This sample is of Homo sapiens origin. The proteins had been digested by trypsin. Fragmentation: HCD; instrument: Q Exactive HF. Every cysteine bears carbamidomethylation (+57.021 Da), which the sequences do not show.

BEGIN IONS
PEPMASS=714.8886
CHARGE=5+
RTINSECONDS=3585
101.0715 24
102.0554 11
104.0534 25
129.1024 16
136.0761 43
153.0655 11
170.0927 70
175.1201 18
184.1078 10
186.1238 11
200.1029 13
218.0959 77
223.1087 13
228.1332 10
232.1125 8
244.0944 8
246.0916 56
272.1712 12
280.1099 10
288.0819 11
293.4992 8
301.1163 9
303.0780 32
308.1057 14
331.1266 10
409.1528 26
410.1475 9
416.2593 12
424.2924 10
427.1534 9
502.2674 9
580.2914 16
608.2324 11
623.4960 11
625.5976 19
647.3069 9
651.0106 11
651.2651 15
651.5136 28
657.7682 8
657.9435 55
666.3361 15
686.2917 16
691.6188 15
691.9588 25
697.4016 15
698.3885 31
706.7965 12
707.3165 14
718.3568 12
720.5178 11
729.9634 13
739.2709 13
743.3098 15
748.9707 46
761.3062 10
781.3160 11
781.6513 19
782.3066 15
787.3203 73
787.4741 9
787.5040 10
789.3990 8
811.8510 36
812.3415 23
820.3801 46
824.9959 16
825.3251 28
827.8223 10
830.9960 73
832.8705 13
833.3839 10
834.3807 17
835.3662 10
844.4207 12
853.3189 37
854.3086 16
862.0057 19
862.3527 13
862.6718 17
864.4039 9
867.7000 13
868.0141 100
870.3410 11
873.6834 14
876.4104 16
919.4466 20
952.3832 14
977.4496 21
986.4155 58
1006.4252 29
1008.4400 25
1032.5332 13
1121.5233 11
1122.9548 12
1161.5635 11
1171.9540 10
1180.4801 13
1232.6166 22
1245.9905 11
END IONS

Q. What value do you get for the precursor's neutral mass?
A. Computed: 3569.407 Da. Method: (m/z − 1.00728) × 5.

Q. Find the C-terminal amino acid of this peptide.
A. R, that is, arginine.

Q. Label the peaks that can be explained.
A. 175.1201 y1 +R, 416.2593 y3 +LQ, 834.3807 y6 +CEE, 1006.4252 y8 +GD, 657.7682 y12^2, 686.2917 y13^2 +G, 811.8510 y16^2 +GGH, 625.5976 y18^3 +HD, 986.4155 y19^2 +P, 657.9435 y19^3, 691.6188 y20^3 +T, 729.9634 y21^3 +D, 1122.9548 y22^2 +G, 748.9707 y22^3, 1180.4801 y23^2 +N[Deamidated], 787.3203 y23^3, 1245.9905 y24^2 +M, 830.9960 y24^3, 873.6834 y25^3 +Q, 246.0916 b2 +NM, 409.1528 b3 +Y, 739.2709 b7, 853.3189 b8 +N, 952.3832 b9 +V, 1171.9540 y23-17^2, 218.0959 a2, 825.3251 a8, 228.1332 int. VQ, 244.0944 int. EN, 288.0819 int. N[Deamidated]GD, 301.1163 int. GEN, 331.1266 int. SGGE, 101.0715 immonium Q, 102.0554 immonium E, 104.0534 immonium M, 136.0761 immonium Y, 691.9588 y20^3+i

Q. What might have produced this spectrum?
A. NMYSGGENVQMN[Deamidated]GDTPHDGGHGGGGHGDCEELQR
How sure: secure
Alternative assignments: none in contention